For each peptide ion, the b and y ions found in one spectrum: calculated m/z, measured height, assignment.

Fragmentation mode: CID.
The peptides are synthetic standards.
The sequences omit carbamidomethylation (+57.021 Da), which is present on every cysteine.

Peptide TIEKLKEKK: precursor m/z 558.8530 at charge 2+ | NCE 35
215.139 17 b2+
275.208 33 y2+
344.182 10 b3+
357.231 1 b6++
387.266 9 y6++
404.250 38 y3+
421.753 4 b7++
451.787 42 y7++
472.277 22 b4+
485.800 100 b8++
508.329 9 y8++
532.345 48 y4+
585.361 20 b5+
645.429 29 y5+
713.456 25 b6+
773.524 36 y6+
842.498 52 b7+
902.567 39 y7+
970.593 57 b8+

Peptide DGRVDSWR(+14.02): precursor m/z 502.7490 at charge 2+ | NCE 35
189.135 4 y1+
329.157 2 b3+
416.725 2 y6++
428.225 6 b4+
445.236 100 y7++
462.246 19 y3+
543.252 15 b5+
577.273 5 y4+
630.284 1 b6+
676.341 6 y5+
816.363 5 b7+

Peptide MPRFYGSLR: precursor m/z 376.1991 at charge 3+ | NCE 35
348.170 1 b5++
432.257 4 y4+
449.748 2 y7++
498.275 100 y8++

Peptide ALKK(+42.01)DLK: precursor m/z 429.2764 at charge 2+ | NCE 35
147.113 9 y1+
185.128 4 b2+
242.168 11 b4++
260.197 73 y2+
313.223 3 b3+
337.216 13 y5++
375.224 2 y3+
393.758 9 y6++
483.329 2 b4+
545.329 14 y4+
598.356 100 b5+
673.424 17 y5+
711.440 10 b6+

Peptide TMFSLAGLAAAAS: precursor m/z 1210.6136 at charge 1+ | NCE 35
560.304 2 y7+
631.341 4 y8+
651.317 1 b6+
708.339 3 b7+
744.425 2 y9+
821.423 7 b8+
831.457 1 y10+
892.460 12 b9+
963.497 25 b10+
1034.534 56 b11+
1105.571 100 b12+

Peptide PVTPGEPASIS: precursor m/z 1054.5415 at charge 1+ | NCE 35
452.250 5 b5+
474.256 13 y5+
581.293 19 b6+
749.383 9 b8+
757.373 100 y8+
836.415 10 b9+
858.420 40 y9+
949.499 51 b10+

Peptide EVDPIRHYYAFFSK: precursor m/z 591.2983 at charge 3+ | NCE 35
229.118 6 b2+
234.145 3 y2+
381.213 3 y3+
424.225 3 b7++
463.226 17 y7++
505.756 8 b8++
528.282 8 y4+
531.756 8 y8++
599.319 25 y5+
609.806 14 y9++
622.807 3 b10++
666.348 3 y10++
714.875 89 y11++
762.382 39 y6+
769.875 8 b12++
772.388 100 y12++
813.391 11 b13++
821.922 6 y13++
847.442 6 b7+
925.445 14 y7+

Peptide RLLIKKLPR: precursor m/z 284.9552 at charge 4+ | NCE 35
136.589 18 y2++
175.119 18 y1+
192.142 1 b3++
193.132 12 y3++
208.823 2 b5+++
214.487 4 y5+++
248.684 3 b4++
251.522 4 b6+++
252.181 18 y6+++
257.179 12 y4++
270.192 77 b2+
272.172 100 y2+
289.216 2 b7+++
312.731 21 b5++
321.227 45 y5++
321.567 19 b8+++
327.571 6 y8+++
376.779 48 b6++
377.769 81 y6++
383.277 51 b3+
385.256 15 y3+
433.321 15 b7++
434.311 8 y7++
496.361 4 b4+
513.351 12 y4+
624.456 4 b5+

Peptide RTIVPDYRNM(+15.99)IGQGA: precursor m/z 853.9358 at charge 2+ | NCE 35
668.819 2 y12++
716.872 2 b12++
725.361 2 y13++
780.901 4 b13++
845.452 100 b7+
862.420 2 y8+
1336.631 2 y12+